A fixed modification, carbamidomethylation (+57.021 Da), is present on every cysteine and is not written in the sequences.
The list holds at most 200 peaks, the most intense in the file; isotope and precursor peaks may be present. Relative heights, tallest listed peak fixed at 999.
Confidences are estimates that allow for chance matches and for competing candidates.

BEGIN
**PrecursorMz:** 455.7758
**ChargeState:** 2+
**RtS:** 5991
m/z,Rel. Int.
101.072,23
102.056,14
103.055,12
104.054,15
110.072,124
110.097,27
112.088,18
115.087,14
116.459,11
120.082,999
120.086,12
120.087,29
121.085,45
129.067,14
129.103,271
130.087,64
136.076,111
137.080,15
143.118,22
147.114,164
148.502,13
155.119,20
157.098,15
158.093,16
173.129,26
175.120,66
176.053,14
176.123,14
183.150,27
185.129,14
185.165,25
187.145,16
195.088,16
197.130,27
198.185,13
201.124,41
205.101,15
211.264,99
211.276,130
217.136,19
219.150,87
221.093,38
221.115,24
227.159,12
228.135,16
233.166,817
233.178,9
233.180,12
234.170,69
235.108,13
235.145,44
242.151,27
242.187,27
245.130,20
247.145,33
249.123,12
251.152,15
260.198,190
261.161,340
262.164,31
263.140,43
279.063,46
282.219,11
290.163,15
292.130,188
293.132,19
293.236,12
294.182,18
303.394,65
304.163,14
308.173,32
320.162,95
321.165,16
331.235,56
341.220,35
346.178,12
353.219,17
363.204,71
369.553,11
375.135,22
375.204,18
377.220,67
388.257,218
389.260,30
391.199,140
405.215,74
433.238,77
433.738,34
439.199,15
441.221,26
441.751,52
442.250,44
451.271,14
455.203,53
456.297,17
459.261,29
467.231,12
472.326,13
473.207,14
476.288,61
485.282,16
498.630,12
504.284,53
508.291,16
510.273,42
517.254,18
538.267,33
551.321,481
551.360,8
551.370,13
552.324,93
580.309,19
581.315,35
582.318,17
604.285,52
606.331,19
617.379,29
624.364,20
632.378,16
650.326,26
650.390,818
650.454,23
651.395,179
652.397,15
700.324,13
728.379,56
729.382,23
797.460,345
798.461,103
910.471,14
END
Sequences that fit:
#1 LFVYGALK (prob. 99%)
Chemical formula: C46H71N9O10
Intensity explained: 71%
Backbone bonds with an ion: 7 of 7
Source protein: Troponin C-akin-1 protein (Tina-1, Q9W0Y1)
Location: 14-21
Observed mass: 909.537 Da
Order not fixed by the main ion series: none
Interpreted peaks: int GA-CO at 101.072, imm. F at 120.082, imm. F iso1 at 121.085, int GA at 129.067, y(1)-H2O+ at 129.103, y(1)-NH3+ at 130.087, imm. Y at 136.076, imm. Y iso1 at 137.080, y(1)+ at 147.114, int AL at 185.129, int FV-CO at 219.150, int YG at 221.093, a(2)+ at 233.166, a(2)+ iso1 at 234.170, int VY-CO at 235.145, int GAL at 242.151, y(2)-H2O+ at 242.187, int FV at 247.145, y(2)+ at 260.198, b(2)+ at 261.161, b(2)+ iso1 at 262.164, int VY at 263.140, int YGA at 292.130, int YGA iso1 at 293.132, int VYG at 320.162, int VYG iso1 at 321.165, y(3)+ at 331.235, y(4)+ at 388.257, y(4)+ iso1 at 389.260, int VYGA at 391.199, int YGAL at 405.215, int FVYG at 467.231, y(5)+ at 551.321, y(5)+ iso1 at 552.324, y(6)+ at 650.390, y(6)+ iso1 at 651.395, y(6)+ iso2 at 652.397, y(7)+ at 797.460, y(7)+ iso1 at 798.461

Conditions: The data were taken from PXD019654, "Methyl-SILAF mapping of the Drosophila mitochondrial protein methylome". The sample originates from Drosophila melanogaster. Cleavage enzyme: trypsin. Acquired with HCD fragmentation.